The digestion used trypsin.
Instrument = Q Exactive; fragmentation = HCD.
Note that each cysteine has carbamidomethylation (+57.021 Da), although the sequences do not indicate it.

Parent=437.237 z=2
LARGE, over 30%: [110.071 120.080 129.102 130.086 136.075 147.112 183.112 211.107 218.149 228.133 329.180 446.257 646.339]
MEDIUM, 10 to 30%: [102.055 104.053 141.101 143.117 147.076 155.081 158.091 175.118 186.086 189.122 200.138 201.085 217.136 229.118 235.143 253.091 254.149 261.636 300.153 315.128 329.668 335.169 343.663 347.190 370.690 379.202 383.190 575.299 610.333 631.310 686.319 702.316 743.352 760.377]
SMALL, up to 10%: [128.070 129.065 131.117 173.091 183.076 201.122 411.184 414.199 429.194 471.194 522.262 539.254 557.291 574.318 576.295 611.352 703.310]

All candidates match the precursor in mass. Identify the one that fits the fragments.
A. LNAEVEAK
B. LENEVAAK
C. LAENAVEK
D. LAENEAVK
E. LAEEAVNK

LNAEVEAK, listed as A.

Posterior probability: 99%
Ions assigned: {"Imm-E": 102.06, "y1-H2O+": 129.10, "y1-NH3+": 130.09, "y1+": 147.11, "a2+": 200.14, "y2-NH3+": 201.12, "b2-NH3+": 211.11, "y2+": 218.15, "b2+": 228.13, "internal AEV": 300.15, "internal NAE": 315.13, "y3-H2O+": 329.18, "y3+": 347.19, "b4-NH3+": 411.18, "internal AEVE": 429.19, "y4+": 446.26, "y5-H2O+": 557.29, "y5+": 575.30, "y6+": 646.34, "y7-NH3+": 743.35, "y7+": 760.38}